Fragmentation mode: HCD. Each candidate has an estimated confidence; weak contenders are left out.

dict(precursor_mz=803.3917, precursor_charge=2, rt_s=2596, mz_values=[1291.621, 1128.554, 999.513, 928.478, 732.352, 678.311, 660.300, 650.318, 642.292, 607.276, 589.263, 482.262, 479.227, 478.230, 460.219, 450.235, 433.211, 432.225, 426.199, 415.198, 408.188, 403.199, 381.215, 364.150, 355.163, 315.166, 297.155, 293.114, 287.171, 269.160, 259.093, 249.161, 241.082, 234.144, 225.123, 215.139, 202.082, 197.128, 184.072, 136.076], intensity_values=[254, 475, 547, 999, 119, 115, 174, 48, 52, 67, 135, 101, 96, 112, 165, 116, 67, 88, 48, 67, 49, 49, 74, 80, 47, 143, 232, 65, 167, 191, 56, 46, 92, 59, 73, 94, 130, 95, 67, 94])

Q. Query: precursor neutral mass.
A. That works out to 1604.769 Da: (m/z − 1.00728) × 2.

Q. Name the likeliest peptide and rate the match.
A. GGSLYEAPVSYTFSK
Confidence: 0.99

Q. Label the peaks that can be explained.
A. {"136.08": "immonium Y", "184.07": "b3-H2O", "197.13": "internal PV", "202.08": "b3", "234.14": "y2", "287.17": "a4", "293.11": "internal YE", "297.16": "b4-H2O", "315.17": "b4", "364.15": "internal YEA", "381.22": "y3", "450.24": "a5", "460.22": "b5-H2O", "478.23": "b5", "482.26": "y4", "589.26": "b6-H2O", "607.28": "b6", "650.32": "a7", "660.30": "b7-H2O", "678.31": "b7", "732.35": "y6", "928.48": "y8", "999.51": "y9", "1128.55": "y10", "1291.62": "y11"}

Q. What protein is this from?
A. Cingulin-like protein 1 (CGNL1, Q0VF96), residues 1280 to 1294.

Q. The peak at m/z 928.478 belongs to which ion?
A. m/z 928.478 is identified as y8, representing the last 8 residues (PVSYTFSK), charge 1+.

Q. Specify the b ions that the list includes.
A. b3, b4, b5, b6 and b7.